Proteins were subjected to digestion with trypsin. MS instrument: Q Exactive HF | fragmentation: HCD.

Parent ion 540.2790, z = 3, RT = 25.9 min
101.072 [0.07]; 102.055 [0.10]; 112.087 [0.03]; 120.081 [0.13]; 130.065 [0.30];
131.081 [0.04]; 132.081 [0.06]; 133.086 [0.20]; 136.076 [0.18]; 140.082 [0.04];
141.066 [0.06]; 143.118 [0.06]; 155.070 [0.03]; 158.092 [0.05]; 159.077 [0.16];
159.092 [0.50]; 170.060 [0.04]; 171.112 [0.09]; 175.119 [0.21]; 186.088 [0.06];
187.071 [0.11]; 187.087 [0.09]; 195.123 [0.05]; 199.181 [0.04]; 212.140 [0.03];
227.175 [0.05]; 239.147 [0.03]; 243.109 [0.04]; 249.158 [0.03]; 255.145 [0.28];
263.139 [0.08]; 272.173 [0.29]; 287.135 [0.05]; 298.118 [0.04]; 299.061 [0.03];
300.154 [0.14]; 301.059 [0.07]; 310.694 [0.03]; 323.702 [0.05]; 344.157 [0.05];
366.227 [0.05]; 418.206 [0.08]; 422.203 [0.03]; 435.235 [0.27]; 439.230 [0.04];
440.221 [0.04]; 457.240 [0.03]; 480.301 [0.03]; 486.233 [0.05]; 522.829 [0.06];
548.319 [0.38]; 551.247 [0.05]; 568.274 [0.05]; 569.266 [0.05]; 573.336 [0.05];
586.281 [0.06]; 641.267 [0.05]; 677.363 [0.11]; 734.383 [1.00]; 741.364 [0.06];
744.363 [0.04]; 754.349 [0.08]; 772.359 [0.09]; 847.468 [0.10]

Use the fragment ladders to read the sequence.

With a charge of 3+, the precursor at m/z 540.2790 amounts to 1617.815 Da as a neutral molecule.

The y series goes from the C-terminus, and its starting value is water plus a proton (19.018):
y1 175.119: +156.101 = R
y2 272.173: +97.054 = P
y3 435.235: +163.062 = Y
y4 548.319: +113.084 = L/I
y5 677.363: +129.044 = E
y6 734.383: +57.020 = G
y7 847.468: +113.085 = L/I
How far from the last y ion to MH+? 771.35 = a gap that this step does not resolve

From the N-terminus, the b series, with one proton (1.007) as its origin:
b2 159.077: +158.070 = possibly A + S, or G + T
b3 287.135: +128.058 = Q
b4 344.157: +57.022 = G
b5 457.240: +113.083 = L/I
b6 586.281: +129.041 = E
b7 772.359: +186.078 = W

Result: [gap 158.070]QGLEWLGELYPR, incomplete where a mass is shown. I and L are not distinguished.

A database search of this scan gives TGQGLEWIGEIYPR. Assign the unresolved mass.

- TG: calculated 158.069, observed 158.070
Total: 1617.815 Da calculated, 1617.815 Da from the precursor.

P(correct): 99%
Peaks accounted for: 734.383 -> y6+; 159.092 -> imm(W); 548.319 -> y4+; 272.173 -> y2+; 255.145 -> y2-NH3+; 435.235 -> y3+; 175.119 -> y1+; 136.076 -> imm(Y); 159.077 -> b2+; 300.154 -> internal GLE; 187.071 -> internal GE; 677.363 -> y5+; 102.055 -> imm(E); 847.468 -> y7+; 171.112 -> internal GL; 772.359 -> b7+; 754.349 -> b7-H2O+; 418.206 -> y3-NH3+; 101.072 -> imm(Q); 143.118 -> internal GL-CO; 186.088 -> internal GQ; 586.281 -> b6+; 141.066 -> b2-H2O+; 486.233 -> internal GLEW; 287.135 -> b3+; 568.274 -> b6-H2O+; 158.092 -> y1-NH3+; 344.157 -> b4+; 243.109 -> internal GQG; 439.230 -> b5-H2O+; 131.081 -> a2+; 744.363 -> a7+; 457.240 -> b5+; 112.087 -> imm(R-NH3)